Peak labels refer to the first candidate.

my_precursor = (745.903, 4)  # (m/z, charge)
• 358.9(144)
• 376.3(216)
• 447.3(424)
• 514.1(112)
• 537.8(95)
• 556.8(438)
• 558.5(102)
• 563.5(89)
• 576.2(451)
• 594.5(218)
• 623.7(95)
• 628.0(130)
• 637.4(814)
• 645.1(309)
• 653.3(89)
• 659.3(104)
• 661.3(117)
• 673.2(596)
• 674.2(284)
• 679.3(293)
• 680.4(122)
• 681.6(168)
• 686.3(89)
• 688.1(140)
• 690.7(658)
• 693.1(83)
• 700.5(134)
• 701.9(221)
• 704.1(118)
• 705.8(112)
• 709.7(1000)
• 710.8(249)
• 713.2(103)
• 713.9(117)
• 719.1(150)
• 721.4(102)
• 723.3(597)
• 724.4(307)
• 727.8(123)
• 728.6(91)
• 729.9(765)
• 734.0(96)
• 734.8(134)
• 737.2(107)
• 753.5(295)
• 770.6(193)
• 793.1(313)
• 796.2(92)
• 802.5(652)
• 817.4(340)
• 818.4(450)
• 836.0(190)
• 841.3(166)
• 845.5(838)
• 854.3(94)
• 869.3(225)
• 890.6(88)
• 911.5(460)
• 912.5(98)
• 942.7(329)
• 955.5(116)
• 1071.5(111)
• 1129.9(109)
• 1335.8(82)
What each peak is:
- y1, 376.3
- y2, 447.3
- y3, 576.2
- y4, 723.3
- y5, 854.3
- y6, 911.5
- y7, 1071.5
- y10(2+), 686.3
- y11(2+), 721.4
- b2(2+), 358.9
- b4, 942.7
- b8(2+), 701.9
- b9(2+), 770.6
- b11(3+), 556.8
- b13(2+), 955.5
- b13(3+), 637.4
- b14(3+), 690.7
- b15(3+), 709.7
- b16(2+), 1129.9
- b17(3+), 802.5
- b18(3+), 845.5
- b19(3+), 869.3
- y4+i, 724.4
- y6+i, 912.5
Leading candidate: [TMT6plex]-K[TMT6plex]EPEIYAIHAGLEC[Carbamidomethyl]GMFQ[Deamidated]AK[TMT6plex]
Chance of being right: 99%
Monoisotopic mass: 2979.5807 Da; Intensity explained: 54%; Cleavages seen: 13 of 19; Protein: Aminoacyl-histidine dipeptidase (PAPYR_4967, A0ABQ8UIW2); Observed mass: 2979.583 Da

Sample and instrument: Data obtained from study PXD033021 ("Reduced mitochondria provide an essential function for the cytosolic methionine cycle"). The sample was obtained from Paratrimastix pyriformis. The sample: material: cells; tmt channels: differential centrifugation subcellular fractions (LOPIT). Proteolysis: trypsin. Instrument used: Orbitrap Fusion. Fragmentation used: CID. Fragment tolerance: 0.5 m/z.